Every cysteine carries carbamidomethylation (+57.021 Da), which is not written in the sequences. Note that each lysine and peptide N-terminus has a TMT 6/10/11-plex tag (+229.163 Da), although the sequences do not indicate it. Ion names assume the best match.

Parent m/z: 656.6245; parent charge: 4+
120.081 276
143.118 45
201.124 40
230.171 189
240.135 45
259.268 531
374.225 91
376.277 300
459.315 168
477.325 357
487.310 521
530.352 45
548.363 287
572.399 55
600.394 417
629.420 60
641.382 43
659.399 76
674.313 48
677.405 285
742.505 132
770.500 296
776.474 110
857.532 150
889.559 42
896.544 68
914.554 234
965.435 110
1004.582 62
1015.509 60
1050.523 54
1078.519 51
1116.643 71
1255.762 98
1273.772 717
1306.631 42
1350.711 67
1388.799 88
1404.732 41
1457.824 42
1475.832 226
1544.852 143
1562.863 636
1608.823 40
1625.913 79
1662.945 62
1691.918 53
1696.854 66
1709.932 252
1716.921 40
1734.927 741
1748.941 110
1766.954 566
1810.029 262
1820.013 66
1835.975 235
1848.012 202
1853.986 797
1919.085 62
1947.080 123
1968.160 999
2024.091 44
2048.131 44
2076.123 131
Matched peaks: y1 = 376.277 | y2 = 477.325 | y3 = 548.363 | y4 = 677.405 | y5 = 776.474 | y6 = 889.559 | y7 = 1004.582 | y9 = 1273.772 | y10 = 1388.799 | y11 = 1475.832 | y12 = 1562.863 | y13 = 1709.932 | y14 = 1766.954 | y15 = 1853.986 | y17 = 2024.091 | b2 = 374.225 | b3 = 487.310 | b4 = 600.394 | b6 = 770.500 | b7 = 857.532 | b8 = 914.554 | b12 = 1350.711 | b15 = 1734.927 | b16 = 1848.012 | b17 = 1947.080 | b18 = 2076.123 | y3-18 = 530.352 | y4-18 = 659.399 | y9-18 = 1255.762 | y11-18 = 1457.824 | y12-18 = 1544.852 | y13-18 = 1691.918 | y14-18 = 1748.941 | y15-18 = 1835.975 | b8-18 = 896.544 | b15-18 = 1716.921 | a3 = 459.315 | a4 = 572.399 | a6 = 742.505 | a16 = 1820.013 | a17 = 1919.085 | a18 = 2048.131 | int(IS) = 201.124 | imm. F = 120.081 | whole tag = 230.171
Best hit: SGLLGISGFSSDLRDIVEATK
Match confidence: almost certain, 99%
Next best: none
Chemical formula: C110[13C]8H197N27[15N]2O37; Error: +2.1 ppm; Share of listed intensity explained: 78%; Bond coverage: 17 of 20; Protein's organism: Bacillus subtilis; Precursor neutral mass: 2622.469 Da

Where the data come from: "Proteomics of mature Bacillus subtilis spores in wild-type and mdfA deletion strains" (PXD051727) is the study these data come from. The sample comes from Bacillus subtilis PY79. Proteins were cut into peptides with trypsin. Spectra from Orbitrap Fusion.